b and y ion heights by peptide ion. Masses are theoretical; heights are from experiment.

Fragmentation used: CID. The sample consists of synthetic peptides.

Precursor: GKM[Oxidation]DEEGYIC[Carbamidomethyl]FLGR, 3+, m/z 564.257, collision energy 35
-----
173.116: 1 y3++
175.119: 1 y1
186.124: 2 b2
232.140: 19 y2
246.650: 2 y4++
289.118: 1 b5++
326.665: 31 y5++
333.159: 1 b3
345.224: 17 y3
353.639: 1 b6++
382.150: 1 b7++
383.207: 35 y6++
448.186: 2 b4
463.682: 30 b8++
464.739: 8 y7++
492.293: 41 y4
493.250: 15 y8++
520.224: 78 b9++
557.771: 7 y9++
577.229: 4 b5
600.239: 47 b10++
622.292: 1 y10++
652.324: 100 y5
673.773: 14 b11++
679.806: 1 y11++
706.271: 7 b6
730.315: 50 b12++
753.324: 2 y12++
758.826: 5 b13++
763.293: 5 b7
765.408: 26 y6
817.371: 1 y13++
926.356: 27 b8
928.471: 4 y7
985.492: 1 y8
1039.440: 12 b9
1199.471: 1 b10
1346.539: 1 b11
-----

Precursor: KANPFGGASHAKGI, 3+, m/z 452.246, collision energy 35
-----
132.102: 1 y1
159.113: 1 y3++
189.123: 9 y2
200.139: 10 b2
206.121: 1 b4++
263.161: 21 y5++
279.655: 4 b5++
306.677: 26 y6++
308.166: 4 b6++
314.182: 10 b3
317.218: 12 y3
336.677: 7 b7++
342.195: 11 y7++
370.706: 17 y8++
372.195: 5 b8++
388.255: 35 y4
399.217: 20 y9++
411.235: 22 b4
415.711: 11 b9++
472.751: 10 y10++
484.241: 24 b10++
519.759: 18 b11++
521.277: 98 y11++
525.314: 30 y5
558.303: 9 b5
578.299: 46 y12++
583.807: 31 b12++
612.318: 65 b13++
612.346: 65 y6
613.817: 100 y13++
615.325: 12 b6
672.346: 21 b7
683.383: 5 y7
740.405: 8 y8
743.383: 17 b8
797.426: 33 y9
830.416: 9 b9
944.495: 3 y10
967.474: 1 b10
1038.512: 2 b11
1041.548: 6 y11
-----

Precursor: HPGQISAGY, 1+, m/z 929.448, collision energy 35
-----
292.140: 1 b3
310.140: 1 y3
397.172: 7 y4
420.199: 2 b4
510.256: 10 y5
533.283: 7 b5
620.315: 6 b6
638.314: 8 y6
691.352: 13 b7
695.336: 42 y7
748.374: 11 b8
792.389: 100 y8
-----

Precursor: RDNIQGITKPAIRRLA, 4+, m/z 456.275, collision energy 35
-----
172.452: 1 y4+++
180.124: 1 y3++
193.593: 1 b3++
203.139: 1 y2
210.147: 1 y5+++
250.135: 1 b4++
258.174: 1 y4++
266.177: 1 y7+++
272.135: 1 b2
308.875: 1 y8+++
314.164: 3 b5++
342.557: 6 y9+++
342.675: 6 b6++
350.235: 1 y6++
359.240: 1 y3
375.212: 3 b10+++
380.252: 4 y10+++
386.178: 21 b3
398.761: 9 y7++
436.586: 23 b12+++
441.945: 8 y12+++
449.741: 2 b8++
462.809: 1 y8++
479.640: 3 y13+++
499.262: 16 b4
513.333: 20 y9++
513.788: 13 b9++
515.341: 2 y4
540.653: 1 b14+++
569.875: 12 y10++
597.833: 1 b11++
598.385: 100 y11++
627.321: 7 b5
628.425: 2 y5
654.375: 16 b12++
662.415: 18 y12++
684.342: 6 b6
699.462: 1 y6
718.957: 1 y13++
732.426: 1 b13++
797.426: 1 b7
810.476: 1 b14++
833.492: 1 y15++
898.474: 1 b8
-----

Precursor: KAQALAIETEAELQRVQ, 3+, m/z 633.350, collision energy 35
-----
200.121: 1 b4++
200.139: 1 b2
246.145: 3 y2
292.182: 1 b6++
322.198: 1 y5++
328.198: 1 b3
386.719: 1 y6++
399.235: 1 b4
402.246: 7 y3
413.245: 1 b8++
422.238: 1 y7++
463.769: 1 b9++
486.759: 1 y8++
512.319: 1 b5
528.290: 1 b10++
530.305: 6 y4
537.283: 1 y9++
563.809: 3 b11++
583.356: 1 b6
628.330: 1 b12++
643.389: 2 y5
658.346: 1 y11++
684.872: 7 b13++
696.440: 1 b7
748.901: 9 b14++
772.431: 2 y6
785.925: 1 y14++
825.483: 1 b8
826.952: 28 b15++
843.468: 1 y7
849.955: 1 y15++
876.486: 100 b16++
885.473: 2 y16++
926.531: 1 b9
972.511: 1 y8
1055.573: 1 b10
1073.559: 1 y9
1126.610: 1 b11
1202.601: 1 y10
1255.653: 1 b12
1368.737: 1 b13
1496.796: 1 b14
-----

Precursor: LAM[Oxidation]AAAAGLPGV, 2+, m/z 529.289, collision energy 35
-----
175.108: 1 y2
185.128: 8 b2
272.160: 67 y3
332.164: 1 b3
385.245: 10 y4
403.201: 3 b4
442.266: 16 y5
474.238: 17 b5
513.303: 38 y6
545.275: 29 b6
584.340: 16 y7
616.312: 18 b7
655.377: 3 y8
673.334: 6 b8
726.414: 2 y9
786.418: 100 b9
873.450: 2 y10
883.471: 1 b10
940.492: 5 b11
944.487: 1 y11
-----

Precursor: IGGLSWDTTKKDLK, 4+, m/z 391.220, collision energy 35
-----
147.113: 2 y1
168.444: 1 y4+++
171.113: 4 b2
188.116: 1 y3++
211.143: 1 y5+++
228.134: 6 b3
252.163: 1 y4++
260.197: 22 y2
278.508: 3 y7+++
316.211: 1 y5++
316.850: 5 y8+++
341.218: 6 b4
375.224: 12 y3
396.552: 1 b11+++
417.258: 15 y7++
428.250: 3 b5
434.894: 32 b12+++
464.589: 14 y12+++
472.589: 5 b13+++
474.772: 60 y8++
483.596: 100 y13+++
503.319: 1 y4
567.811: 35 y9++
594.325: 5 b11++
611.327: 23 y10++
614.330: 1 b6
631.414: 1 y5
651.838: 1 b12++
667.869: 5 y11++
696.380: 1 y12++
708.380: 1 b13++
729.357: 1 b7
732.461: 1 y6
830.404: 1 b8
833.509: 1 y7
931.452: 1 b9
948.536: 1 y8
-----